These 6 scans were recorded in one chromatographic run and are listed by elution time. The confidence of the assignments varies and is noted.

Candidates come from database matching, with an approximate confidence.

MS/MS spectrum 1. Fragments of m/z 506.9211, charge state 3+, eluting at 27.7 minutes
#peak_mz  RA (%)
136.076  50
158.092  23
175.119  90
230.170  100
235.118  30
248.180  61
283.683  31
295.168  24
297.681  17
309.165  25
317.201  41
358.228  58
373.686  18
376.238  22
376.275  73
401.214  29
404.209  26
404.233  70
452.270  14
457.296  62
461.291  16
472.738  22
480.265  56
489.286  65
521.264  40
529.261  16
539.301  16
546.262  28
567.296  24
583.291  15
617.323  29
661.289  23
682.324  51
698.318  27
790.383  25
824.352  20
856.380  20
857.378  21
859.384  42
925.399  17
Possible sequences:
* [TMT6plex]-QVHTYDNQER: confident
Molecular formula: C61[13C]4H100N19[15N]O22; Bonds covered: 7 of 9
Explained peaks: y1 = 175.119 | y4 = 546.262 | y5 = 661.289 | y6 = 824.352 | y7 = 925.399 | b1 = 358.228 | b2 = 457.296 | b3²⁺ = 297.681 | y1-NH3 = 158.092 | imm(Y) = 136.076 | whole tag = 230.170

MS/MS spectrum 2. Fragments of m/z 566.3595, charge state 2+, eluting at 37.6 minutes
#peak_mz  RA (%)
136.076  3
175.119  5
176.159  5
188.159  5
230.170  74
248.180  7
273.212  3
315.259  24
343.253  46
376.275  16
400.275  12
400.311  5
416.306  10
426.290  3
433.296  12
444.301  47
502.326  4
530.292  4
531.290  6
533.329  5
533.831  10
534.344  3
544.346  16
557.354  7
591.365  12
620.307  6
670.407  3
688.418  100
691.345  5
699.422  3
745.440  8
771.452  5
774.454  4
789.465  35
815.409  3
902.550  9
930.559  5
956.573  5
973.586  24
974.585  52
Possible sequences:
* [TMT6plex]-LTPGTGK[TMT6plex]: confident
Molecular formula: C45[13C]8H92N10[15N]2O14; Bonds covered: 6 of 6
Explained peaks: y1 = 376.275 | y2 = 433.296 | y3 = 534.344 | y4 = 591.365 | y5 = 688.418 | y6 = 789.465 | b1 = 343.253 | b2 = 444.301 | b5 = 699.422 | y5-H2O = 670.407 | y6-H2O = 771.452 | b2-H2O = 426.290 | a1 = 315.259 | a2 = 416.306 | precursor-H2O²⁺ = 557.354 | whole tag = 230.170

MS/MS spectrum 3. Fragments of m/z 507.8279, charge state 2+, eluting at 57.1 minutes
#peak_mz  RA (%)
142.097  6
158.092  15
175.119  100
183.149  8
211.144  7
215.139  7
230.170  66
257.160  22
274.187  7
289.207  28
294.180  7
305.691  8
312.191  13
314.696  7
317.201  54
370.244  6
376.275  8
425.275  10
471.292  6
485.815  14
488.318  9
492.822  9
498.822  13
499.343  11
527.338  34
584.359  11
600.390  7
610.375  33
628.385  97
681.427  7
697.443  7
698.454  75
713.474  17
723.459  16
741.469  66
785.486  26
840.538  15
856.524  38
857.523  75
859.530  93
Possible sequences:
* [TMT6plex]-SPITLVR: leaning
Explained peaks: y1 = 175.119 | y2 = 274.187 | y4 = 488.318 | y6 = 698.454 | b1 = 317.201 | b3 = 527.338 | b4 = 628.385 | b5 = 741.469 | b6 = 840.538 | y1-NH3 = 158.092 | y2-NH3 = 257.160 | y3-NH3 = 370.244 | y4-NH3 = 471.292 | y6-NH3 = 681.427 | b4-H2O = 610.375 | b5-H2O = 723.459 | a1 = 289.207 | a3 = 499.343 | a4 = 600.390 | a5 = 713.474 | precursor-H2O²⁺ = 498.822 | int(PI-CO) = 183.149 | int(PI) = 211.144 | int(IT) = 215.139 | int(PIT-H2O) = 294.180 | int(PIT) = 312.191 | int(PITL) = 425.275 | whole tag = 230.170

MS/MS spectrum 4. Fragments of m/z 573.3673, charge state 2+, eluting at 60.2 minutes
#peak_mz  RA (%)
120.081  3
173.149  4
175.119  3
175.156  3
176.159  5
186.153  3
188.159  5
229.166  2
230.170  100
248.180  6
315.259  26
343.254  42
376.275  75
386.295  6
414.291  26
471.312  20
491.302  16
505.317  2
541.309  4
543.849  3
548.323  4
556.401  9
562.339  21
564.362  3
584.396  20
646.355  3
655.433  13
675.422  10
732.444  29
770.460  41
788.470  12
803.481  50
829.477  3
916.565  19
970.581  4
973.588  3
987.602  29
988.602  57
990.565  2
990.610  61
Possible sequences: not identified

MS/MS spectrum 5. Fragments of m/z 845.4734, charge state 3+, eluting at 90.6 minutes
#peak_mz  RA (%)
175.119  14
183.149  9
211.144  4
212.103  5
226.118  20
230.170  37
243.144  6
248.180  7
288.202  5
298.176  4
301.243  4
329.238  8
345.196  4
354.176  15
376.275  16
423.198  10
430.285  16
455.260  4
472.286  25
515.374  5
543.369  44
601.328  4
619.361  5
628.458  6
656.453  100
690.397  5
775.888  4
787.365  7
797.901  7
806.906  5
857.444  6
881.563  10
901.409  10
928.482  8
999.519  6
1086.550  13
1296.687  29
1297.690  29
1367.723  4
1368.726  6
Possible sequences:
* [TMT6plex]-VTLIPQQSAAPLSAAQQEPSIR: confident
Molecular formula: C108[13C]4H189N30[15N]O35; Bonds covered: 15 of 21; Source protein: GEO07911p1 (Dmel\CG3746, Q9W225); Protein positions: 47-68
Explained peaks: y1 = 175.119 | y2 = 288.202 | y4 = 472.286 | y5 = 601.328 | y7 = 857.444 | y8 = 928.482 | y9 = 999.519 | y10 = 1086.550 | y12 = 1296.687 | y13 = 1367.723 | b1 = 329.238 | b2 = 430.285 | b3 = 543.369 | b4 = 656.453 | b6 = 881.563 | y4-NH3 = 455.260 | a1 = 301.243 | a3 = 515.374 | a4 = 628.458 | int(IP-CO) = 183.149 | int(IP) = 211.144 | int(PQ) = 226.118 | int(PLS) = 298.176 | int(PQQ) = 354.176 | whole tag = 230.170 | y12 13C = 1297.690 | y13 13C = 1368.726
Likely interfering peptide: [TMT6plex]-DTPEDNPNIPFEFTAENK[TMT6plex]/3 at m/z 846.09, with y1 = 376.275 | y3 = 619.361 | y4 = 690.397 | b5 = 787.365 | b6 = 901.409

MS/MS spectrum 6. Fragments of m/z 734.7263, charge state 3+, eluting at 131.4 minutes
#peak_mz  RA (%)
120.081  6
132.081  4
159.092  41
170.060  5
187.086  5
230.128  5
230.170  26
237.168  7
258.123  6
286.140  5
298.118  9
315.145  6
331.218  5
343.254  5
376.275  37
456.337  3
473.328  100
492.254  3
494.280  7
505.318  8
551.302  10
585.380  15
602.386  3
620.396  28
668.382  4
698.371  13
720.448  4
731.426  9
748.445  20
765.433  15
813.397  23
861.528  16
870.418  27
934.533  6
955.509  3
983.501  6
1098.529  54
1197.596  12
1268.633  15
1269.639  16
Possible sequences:
* [TMT6plex]-TYGFDGLDVAWQFPK[TMT6plex]: confident
Molecular formula: C100[13C]8H154N20[15N]2O27; Bonds covered: 13 of 14; Source protein: Imaginal disk growth factor 6 (Idgf6, Q23997); Protein positions: 154-168
Explained peaks: y1 = 376.275 | y2 = 473.328 | y2²⁺ = 237.168 | y3 = 620.396 | y5 = 934.533 | b1 = 331.218 | b2 = 494.280 | b3 = 551.302 | b4 = 698.371 | b5 = 813.397 | b6 = 870.418 | b7 = 983.501 | b8 = 1098.529 | b9 = 1197.596 | b10 = 1268.633 | y3-H2O = 602.386 | y4-NH3 = 731.426 | a7 = 955.509 | int(AW-CO) = 230.128 | int(AW) = 258.123 | int(DGL) = 286.140 | int(WQ) = 315.145 | imm(F) = 120.081 | imm(W) = 159.092 | whole tag = 230.170 | b10 13C = 1269.639

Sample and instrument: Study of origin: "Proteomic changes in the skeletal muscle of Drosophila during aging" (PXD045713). The sample was obtained from Drosophila melanogaster. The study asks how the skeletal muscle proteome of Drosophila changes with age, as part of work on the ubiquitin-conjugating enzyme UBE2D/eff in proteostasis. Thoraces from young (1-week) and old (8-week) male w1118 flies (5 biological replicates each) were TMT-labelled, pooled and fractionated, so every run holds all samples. The sample: run type: fraction series; strain: w1118; material: thorax (skeletal muscle), male; mixed conditions: age 1 week and 8 weeks; fraction: 2. Proteins were subjected to digestion with trypsin. MS instrument: Orbitrap Fusion | fragmentation: HCD.